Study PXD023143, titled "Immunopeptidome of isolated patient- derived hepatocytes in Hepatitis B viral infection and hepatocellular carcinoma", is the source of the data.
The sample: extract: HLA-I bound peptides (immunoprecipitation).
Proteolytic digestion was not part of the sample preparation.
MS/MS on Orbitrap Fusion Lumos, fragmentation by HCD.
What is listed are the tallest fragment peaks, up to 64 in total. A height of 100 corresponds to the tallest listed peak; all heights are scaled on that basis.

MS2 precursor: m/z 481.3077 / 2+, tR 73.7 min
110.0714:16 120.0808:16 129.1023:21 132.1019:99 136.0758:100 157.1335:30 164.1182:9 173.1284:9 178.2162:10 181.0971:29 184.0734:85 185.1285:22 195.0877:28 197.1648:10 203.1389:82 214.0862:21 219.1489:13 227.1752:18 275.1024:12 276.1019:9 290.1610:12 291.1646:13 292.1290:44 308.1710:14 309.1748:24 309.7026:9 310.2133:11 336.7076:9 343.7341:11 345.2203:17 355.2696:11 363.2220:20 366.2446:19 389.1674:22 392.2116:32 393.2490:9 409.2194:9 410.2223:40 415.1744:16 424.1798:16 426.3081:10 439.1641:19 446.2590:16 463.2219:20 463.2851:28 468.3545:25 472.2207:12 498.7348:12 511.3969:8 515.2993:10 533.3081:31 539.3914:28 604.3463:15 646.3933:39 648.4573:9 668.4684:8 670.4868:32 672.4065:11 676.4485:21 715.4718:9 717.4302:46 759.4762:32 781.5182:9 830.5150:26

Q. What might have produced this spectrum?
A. YQKILLAI 0.99

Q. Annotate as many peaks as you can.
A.
| m/z | ion |
|---|---|
| 132.1019 | y1 |
| 136.0758 | immonium Y |
| 185.1285 | y2-H2O |
| 203.1389 | y2 |
| 275.1024 | b2-NH3 |
| 292.1290 | b2 |
| 355.2696 | int. KIL |
| 468.3545 | int. KILL |
| 515.2993 | b4-H2O |
| 533.3081 | b4 |
| 646.3933 | b5 |
| 670.4868 | y6 |
| 759.4762 | b6 |
| 781.5182 | y7-NH3 |
| 830.5150 | b7 |

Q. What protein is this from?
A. Serine-protein kinase ATM (ATM, Q13315), residues 1415 to 1422.

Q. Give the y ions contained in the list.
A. y1, y2 and y6.